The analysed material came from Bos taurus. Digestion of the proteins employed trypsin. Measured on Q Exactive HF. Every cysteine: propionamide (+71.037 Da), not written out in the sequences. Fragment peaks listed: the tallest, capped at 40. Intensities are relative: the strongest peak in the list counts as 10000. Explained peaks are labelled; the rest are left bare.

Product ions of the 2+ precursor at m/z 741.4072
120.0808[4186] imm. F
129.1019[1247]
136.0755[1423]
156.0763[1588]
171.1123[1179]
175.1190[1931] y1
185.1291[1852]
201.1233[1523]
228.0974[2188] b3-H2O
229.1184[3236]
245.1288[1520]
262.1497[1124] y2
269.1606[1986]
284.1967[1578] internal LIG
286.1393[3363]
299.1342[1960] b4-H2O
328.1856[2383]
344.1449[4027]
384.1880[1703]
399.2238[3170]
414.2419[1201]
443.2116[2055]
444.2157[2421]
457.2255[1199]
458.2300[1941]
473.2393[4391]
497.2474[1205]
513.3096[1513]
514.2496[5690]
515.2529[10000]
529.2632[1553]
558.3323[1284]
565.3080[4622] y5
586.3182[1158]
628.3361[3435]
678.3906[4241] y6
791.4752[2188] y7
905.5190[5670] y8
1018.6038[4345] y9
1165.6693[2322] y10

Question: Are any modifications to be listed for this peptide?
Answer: No modifications to list.

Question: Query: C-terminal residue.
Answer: R = arginine.

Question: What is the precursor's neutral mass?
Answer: Mass (neutral) 1480.800 Da, computed as (m/z − 1.00728) × 2.

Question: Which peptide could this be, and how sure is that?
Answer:
1) ASSAFLNLIGFVSR: almost certain